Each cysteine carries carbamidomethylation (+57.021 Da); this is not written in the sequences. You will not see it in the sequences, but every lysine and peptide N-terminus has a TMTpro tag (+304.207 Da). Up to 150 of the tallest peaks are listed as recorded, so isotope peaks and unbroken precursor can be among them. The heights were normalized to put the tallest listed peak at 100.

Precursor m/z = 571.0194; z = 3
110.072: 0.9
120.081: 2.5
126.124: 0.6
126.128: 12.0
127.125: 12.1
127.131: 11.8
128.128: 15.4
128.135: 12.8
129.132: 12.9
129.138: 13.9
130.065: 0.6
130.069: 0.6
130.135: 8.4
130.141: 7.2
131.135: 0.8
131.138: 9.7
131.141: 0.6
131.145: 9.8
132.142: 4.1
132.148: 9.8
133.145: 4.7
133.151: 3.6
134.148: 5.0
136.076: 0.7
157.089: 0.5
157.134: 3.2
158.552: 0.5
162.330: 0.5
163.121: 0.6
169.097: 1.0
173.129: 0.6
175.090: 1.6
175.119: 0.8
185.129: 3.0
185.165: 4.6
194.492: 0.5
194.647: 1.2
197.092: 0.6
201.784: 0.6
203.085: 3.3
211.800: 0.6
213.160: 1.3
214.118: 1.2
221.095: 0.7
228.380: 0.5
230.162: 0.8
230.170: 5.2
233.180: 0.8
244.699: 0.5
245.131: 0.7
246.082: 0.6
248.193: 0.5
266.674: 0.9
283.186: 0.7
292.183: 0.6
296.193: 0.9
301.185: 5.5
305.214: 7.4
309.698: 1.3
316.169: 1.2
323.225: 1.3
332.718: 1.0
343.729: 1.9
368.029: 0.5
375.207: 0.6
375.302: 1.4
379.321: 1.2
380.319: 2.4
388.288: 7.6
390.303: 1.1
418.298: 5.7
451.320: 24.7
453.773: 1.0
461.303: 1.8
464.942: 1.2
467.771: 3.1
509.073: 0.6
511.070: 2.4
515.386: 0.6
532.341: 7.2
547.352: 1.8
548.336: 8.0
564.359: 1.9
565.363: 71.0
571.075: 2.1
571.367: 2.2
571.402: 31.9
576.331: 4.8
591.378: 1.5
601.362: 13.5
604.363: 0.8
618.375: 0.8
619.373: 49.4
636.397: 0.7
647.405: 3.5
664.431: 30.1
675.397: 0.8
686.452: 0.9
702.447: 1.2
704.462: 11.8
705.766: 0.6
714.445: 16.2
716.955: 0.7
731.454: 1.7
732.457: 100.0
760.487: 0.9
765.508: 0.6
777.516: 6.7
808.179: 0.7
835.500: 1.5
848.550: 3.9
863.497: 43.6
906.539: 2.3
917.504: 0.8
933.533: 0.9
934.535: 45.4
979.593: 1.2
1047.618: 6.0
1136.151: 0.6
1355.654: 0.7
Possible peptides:
1. LNSLMALVNK [high]
Precursor mass error: +0.3 ppm | Precursor neutral mass: 1710.036 Da | Residues the ladder does not order: none
Assignments: 451.320 y1 +K | 565.363 y2 +N | 283.186 y2++ | 664.431 y3 +V | 332.718 y3++ | 777.516 y4 +L | 848.550 y5 +A | 979.593 y6 +M | 418.298 b1 +L | 532.341 b2 +N | 619.373 b3 +S | 732.457 b4 +L | 863.497 b5 +M | 934.535 b6 +A | 1047.618 b7 +L | 547.352 y2-H2O | 548.336 y2-NH3 | 647.405 y3-NH3 | 760.487 y4-NH3 | 601.362 b3-H2O | 714.445 b4-H2O | 917.504 b6-NH3 | 390.303 a1 | 591.378 a3 | 704.462 a4 | 835.500 a5 | 906.539 a6 | 157.134 int AL-CO | 175.090 int MA-CO | 185.129 int AL | 185.165 int LV-CO | 203.085 int MA | 213.160 int LV | 214.118 int VN | 245.131 int LM | 316.169 int LMA | 305.214 cleaved tag | 126.124 reporter | 126.128 reporter | 127.125 reporter | 127.131 reporter | 128.128 reporter | 128.135 reporter | 129.132 reporter | 129.138 reporter | 130.135 reporter | 130.141 reporter | 131.135 reporter | 131.138 reporter | 131.141 reporter | 131.145 reporter | 132.142 reporter | 132.148 reporter | 133.145 reporter | 133.151 reporter | 134.148 reporter

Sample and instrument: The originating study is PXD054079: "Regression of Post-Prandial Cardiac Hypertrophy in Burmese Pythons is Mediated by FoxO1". Origin (species): Python bivittatus. Recorded for this sample: material: heart ventricle tissue; mixed: pooled feeding timepoints (TMT multiplex). Digestion protease: trypsin. The spectra were recorded on Q Exactive HF-X. The software merged each recognised isotope cluster into one peak at charge 1.